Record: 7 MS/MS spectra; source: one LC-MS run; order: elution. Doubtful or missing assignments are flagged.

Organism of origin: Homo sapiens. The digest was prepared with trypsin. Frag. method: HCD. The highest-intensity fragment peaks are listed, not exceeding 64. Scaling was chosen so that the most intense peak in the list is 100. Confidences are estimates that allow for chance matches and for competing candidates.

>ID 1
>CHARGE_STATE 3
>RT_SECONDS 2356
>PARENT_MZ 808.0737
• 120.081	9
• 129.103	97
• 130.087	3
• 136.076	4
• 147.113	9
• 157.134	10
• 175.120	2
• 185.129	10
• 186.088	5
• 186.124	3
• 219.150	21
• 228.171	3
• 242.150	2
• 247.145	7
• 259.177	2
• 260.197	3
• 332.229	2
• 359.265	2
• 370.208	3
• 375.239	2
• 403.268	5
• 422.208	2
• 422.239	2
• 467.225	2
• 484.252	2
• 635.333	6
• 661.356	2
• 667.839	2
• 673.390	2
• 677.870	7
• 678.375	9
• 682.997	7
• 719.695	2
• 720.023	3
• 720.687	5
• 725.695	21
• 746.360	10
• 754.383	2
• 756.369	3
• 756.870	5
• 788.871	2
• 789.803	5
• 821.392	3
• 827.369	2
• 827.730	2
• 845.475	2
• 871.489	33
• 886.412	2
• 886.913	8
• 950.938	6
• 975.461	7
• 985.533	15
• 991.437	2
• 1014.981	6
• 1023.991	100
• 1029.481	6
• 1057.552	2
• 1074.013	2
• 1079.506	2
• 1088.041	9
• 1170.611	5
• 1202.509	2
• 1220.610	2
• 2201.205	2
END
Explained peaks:
147.113 y1 +K
332.229 y3 +GK
403.268 y4 +A
661.356 y6 +EE
845.475 y8 +LA
1057.552 y10 +PD
1220.610 y11 +Y
975.461 y18(2+)
1023.991 y19(2+) +P
682.997 y19(3+)
1088.041 y20(2+) +K
725.695 y20(3+)
247.145 b2 +FV
375.239 b3 +K
788.871 b14(2+)
1074.013 b20(2+)
129.103 y1-18
130.087 y1-17
1014.981 y19-18(2+)
219.150 a2
120.081 Imm-F
136.076 Imm-Y
Sequence: FVKPGAENSRDYPDLAEEAGKK via the M+1 peak 90%

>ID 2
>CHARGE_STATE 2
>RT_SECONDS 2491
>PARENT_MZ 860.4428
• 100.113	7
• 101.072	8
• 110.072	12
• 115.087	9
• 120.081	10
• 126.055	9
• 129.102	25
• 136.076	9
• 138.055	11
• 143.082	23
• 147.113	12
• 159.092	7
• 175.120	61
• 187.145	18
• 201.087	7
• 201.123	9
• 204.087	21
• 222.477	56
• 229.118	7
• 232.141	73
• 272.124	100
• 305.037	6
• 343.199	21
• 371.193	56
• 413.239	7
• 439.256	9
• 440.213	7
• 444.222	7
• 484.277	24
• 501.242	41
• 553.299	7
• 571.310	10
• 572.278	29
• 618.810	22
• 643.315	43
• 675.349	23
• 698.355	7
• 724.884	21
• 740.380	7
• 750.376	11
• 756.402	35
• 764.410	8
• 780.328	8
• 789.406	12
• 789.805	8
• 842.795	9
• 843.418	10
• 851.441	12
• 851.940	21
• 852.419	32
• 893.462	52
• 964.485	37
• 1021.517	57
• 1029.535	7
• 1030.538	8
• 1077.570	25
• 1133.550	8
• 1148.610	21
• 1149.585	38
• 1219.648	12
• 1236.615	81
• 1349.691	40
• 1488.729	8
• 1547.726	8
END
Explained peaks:
175.120 y1 +R
232.141 y2 +G
444.222 y4 +PD
501.242 y5 +G
572.278 y6 +A
643.315 y7 +A
893.462 y9 +HL
1021.517 y11 +GA
1149.585 y12 +Q
1236.615 y13 +S
618.810 y13(2+)
1349.691 y14 +L
675.349 y14(2+)
724.884 y15(2+) +V
789.406 y16(2+) +E
143.082 b2 +AA
272.124 b3 +E
371.193 b4 +V
484.277 b5 +L
571.310 b6 +S
964.485 b10
1077.570 b11 +L
1148.610 b12 +A
1219.648 b13 +A
1488.729 b16 +GPD
553.299 b6-18
115.087 a2
343.199 a4
851.441 p-18(2+)
851.940 p-17(2+)
201.087 int(AE)
201.123 int(LS)
229.118 int(EV)
413.239 int(AEVL)
101.072 Imm-Q
110.072 Imm-H
Sequence: AAEVLSQGAHLAAGPDGR 99%

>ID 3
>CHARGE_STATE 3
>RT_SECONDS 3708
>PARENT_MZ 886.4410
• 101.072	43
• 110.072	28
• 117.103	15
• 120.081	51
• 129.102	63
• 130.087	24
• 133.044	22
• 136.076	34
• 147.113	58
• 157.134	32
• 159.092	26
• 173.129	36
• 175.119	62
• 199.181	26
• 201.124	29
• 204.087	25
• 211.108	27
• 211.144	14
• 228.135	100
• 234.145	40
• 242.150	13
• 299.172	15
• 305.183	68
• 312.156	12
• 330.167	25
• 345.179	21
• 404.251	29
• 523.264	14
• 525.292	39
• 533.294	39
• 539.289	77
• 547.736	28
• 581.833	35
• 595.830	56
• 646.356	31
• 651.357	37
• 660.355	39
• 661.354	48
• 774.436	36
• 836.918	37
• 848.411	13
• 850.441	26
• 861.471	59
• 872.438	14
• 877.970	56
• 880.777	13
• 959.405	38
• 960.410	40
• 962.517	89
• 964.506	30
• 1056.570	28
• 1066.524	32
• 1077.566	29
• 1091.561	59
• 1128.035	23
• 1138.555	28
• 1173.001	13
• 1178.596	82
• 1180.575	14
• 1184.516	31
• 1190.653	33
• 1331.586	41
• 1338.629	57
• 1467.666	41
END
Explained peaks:
147.113 y1 +K
234.145 y2 +S
305.183 y3 +A
404.251 y4 +V
533.294 y5 +E
661.354 y6 +Q
774.436 y7 +L
861.471 y8 +S
962.517 y9 +T
1091.561 y10 +E
1178.596 y11 +S
1338.629 y12 +C(cam)
1467.666 y13 +E
228.135 b2 +VQ
299.172 b3 +A
523.264 b5 +SH
651.357 b6 +K
1077.566 b10
539.289 b10(2+)
1190.653 b11 +L
595.830 b11(2+)
660.355 b12(2+) +E
848.411 b15(2+) +C(cam)SE
129.102 y1-18
130.087 y1-17
211.108 b2-17
173.129 int(SL-28)
201.124 int(SL)
242.150 int(LQ)
312.156 int(SEI-18)
330.167 int(SEI)
101.072 Imm-Q
110.072 Imm-H
133.044 Imm-C(cam)
Sequence: VQASHKPSEILEC(cam)SETSLQEVASK 99%

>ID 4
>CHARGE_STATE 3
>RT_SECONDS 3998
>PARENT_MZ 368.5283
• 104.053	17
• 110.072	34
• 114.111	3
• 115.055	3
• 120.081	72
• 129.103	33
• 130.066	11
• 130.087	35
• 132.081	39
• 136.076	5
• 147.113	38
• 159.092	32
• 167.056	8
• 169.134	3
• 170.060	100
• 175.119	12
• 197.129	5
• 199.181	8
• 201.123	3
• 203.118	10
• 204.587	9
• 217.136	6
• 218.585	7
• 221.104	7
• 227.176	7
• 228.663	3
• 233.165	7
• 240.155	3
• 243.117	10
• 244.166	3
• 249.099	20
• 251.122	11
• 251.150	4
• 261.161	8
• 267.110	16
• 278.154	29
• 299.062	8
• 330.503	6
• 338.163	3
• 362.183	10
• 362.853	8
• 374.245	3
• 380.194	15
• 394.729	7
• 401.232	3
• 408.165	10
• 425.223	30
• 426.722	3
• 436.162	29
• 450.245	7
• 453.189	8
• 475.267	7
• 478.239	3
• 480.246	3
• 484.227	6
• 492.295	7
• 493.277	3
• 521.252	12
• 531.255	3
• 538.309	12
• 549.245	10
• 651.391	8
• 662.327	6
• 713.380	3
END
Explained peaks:
147.113 y1 +K
278.154 y2 +M
425.223 y3 +F
538.309 y4 +I
651.391 y5 +L
394.729 y6(2+) +H
453.189 b3 +WEH
129.103 y1-18
130.087 y1-17
450.245 y7-18(2+)
362.853 p-17(3+)
362.183 int(EHL-18)
374.245 int(LIF)
380.194 int(EHL)
493.277 int(EHLI)
104.053 Imm-M
110.072 Imm-H
120.081 Imm-F
159.092 Imm-W
Sequence: WEHLIFMK 99%

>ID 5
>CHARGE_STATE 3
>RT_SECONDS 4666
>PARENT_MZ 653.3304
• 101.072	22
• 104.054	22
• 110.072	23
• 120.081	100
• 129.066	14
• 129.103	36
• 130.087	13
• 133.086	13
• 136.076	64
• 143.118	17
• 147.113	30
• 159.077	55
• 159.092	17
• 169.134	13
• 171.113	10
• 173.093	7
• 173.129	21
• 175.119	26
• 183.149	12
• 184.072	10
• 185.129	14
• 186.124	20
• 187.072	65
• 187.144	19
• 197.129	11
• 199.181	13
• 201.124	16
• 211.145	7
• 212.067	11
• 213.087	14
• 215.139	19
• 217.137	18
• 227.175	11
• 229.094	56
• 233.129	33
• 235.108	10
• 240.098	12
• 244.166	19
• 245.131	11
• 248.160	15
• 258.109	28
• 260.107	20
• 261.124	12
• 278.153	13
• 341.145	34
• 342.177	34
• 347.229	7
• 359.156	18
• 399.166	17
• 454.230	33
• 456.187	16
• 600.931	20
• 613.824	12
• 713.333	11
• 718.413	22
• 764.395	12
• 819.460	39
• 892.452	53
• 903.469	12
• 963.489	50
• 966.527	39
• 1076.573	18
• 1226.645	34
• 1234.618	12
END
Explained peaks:
147.113 y1 +K
248.160 y2 +T
347.229 y3 +V
718.413 y7
819.460 y8 +T
966.527 y9 +F
1226.645 y11 +PY
613.824 y11(2+)
187.072 b2 +DA
258.109 b3 +A
359.156 b4 +T
129.103 y1-18
130.087 y1-17
240.098 b3-18
341.145 b4-18
454.230 b5-18
713.333 b7-18
159.077 a2
143.118 int(GL-28)
171.113 int(GL)
173.093 int(AT)
173.129 int(VT-28)
187.144 int(TI-28)
197.129 int(TI-18)
201.124 int(VT)
215.139 int(TI)
217.137 int(IM-28)
233.129 int(PY-28)
245.131 int(IM)
260.107 int(MQ)
261.124 int(PY)
101.072 Imm-Q
104.054 Imm-M
120.081 Imm-F
136.076 Imm-Y
Sequence: DAATIMQPYFTSNGLVTK via the M+1 peak 90%

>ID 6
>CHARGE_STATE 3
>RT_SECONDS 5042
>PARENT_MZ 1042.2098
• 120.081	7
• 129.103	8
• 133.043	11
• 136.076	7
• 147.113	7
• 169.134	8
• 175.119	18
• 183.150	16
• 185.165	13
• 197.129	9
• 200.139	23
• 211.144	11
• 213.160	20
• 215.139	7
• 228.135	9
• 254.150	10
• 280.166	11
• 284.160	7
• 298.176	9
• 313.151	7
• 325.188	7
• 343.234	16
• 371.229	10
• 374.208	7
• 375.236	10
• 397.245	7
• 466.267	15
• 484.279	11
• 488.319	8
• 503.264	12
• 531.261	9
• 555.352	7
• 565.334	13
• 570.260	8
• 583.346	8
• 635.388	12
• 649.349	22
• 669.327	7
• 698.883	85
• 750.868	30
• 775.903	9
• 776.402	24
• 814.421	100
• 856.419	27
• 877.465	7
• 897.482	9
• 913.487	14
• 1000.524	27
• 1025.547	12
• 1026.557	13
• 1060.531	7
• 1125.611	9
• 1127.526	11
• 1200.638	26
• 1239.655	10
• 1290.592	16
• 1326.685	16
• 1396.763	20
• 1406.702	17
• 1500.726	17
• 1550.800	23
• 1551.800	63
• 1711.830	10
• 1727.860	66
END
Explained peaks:
175.119 y1 +R
814.421 y6
913.487 y7 +V
1000.524 y8 +S
1200.638 y10 +SL
649.349 y11(2+) +P
1396.763 y12 +V
698.883 y12(2+)
280.166 int(PSL-18)
284.160 int(VPS)
298.176 int(PSL)
397.245 int(VPSL)
484.279 int(PSLSV)
120.081 Imm-F
Sequence: N(deam)TTDFVDEVRAIIPRVPSLSVPWLQDR 75%; alternatively NTTDFVDEVRAIIPRVPSLSVPWLQDR via the M+1 peak 10%
A deamidated peptide is hard to tell from a heavier isotope of the unmodified one.

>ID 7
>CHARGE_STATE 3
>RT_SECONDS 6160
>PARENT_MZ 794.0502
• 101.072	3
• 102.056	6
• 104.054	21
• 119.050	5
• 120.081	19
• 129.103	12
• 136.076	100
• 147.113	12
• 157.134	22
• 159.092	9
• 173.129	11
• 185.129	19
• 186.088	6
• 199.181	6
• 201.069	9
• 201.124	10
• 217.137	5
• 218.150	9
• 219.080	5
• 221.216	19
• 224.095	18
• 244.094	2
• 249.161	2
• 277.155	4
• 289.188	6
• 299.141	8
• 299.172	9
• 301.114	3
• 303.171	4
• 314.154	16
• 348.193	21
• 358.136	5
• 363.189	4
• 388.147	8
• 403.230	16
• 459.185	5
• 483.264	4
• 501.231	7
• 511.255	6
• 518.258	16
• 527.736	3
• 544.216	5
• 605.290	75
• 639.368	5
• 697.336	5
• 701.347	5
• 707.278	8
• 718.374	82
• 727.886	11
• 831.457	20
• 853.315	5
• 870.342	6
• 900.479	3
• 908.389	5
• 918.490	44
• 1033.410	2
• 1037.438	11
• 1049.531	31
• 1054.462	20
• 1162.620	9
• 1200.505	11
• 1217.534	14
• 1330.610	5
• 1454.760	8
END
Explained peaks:
147.113 y1 +K
218.150 y2 +A
289.188 y3 +A
403.230 y4 +N
518.258 y5 +D
605.290 y6 +S
718.374 y7 +I
831.457 y8 +L
918.490 y9 +S
1049.531 y10 +M
1162.620 y11 +I
185.129 b2 +AL
348.193 b3 +Y
511.255 b4 +Y
697.336 b5 +W
1054.462 b8 +NNE
1217.534 b9 +Y
1330.610 b10 +I
129.103 y1-18
201.124 y2-17
501.231 y5-17
701.347 y7-17
900.479 y9-18
908.389 b7-17
1037.438 b8-17
1200.505 b9-17
157.134 a2
483.264 a4
186.088 int(NA)
201.069 int(MS-18)
219.080 int(MS)
244.094 int(NE)
249.161 int(LY-28)
277.155 int(LY)
301.114 int(DNA)
358.136 int(NNE)
388.147 int(SDNA)
544.216 int(WNNE)
102.056 Imm-E
104.054 Imm-M
136.076 Imm-Y
159.092 Imm-W
Sequence: ALYYWNNEYIMSLISDNAAK via the M+1 peak 90%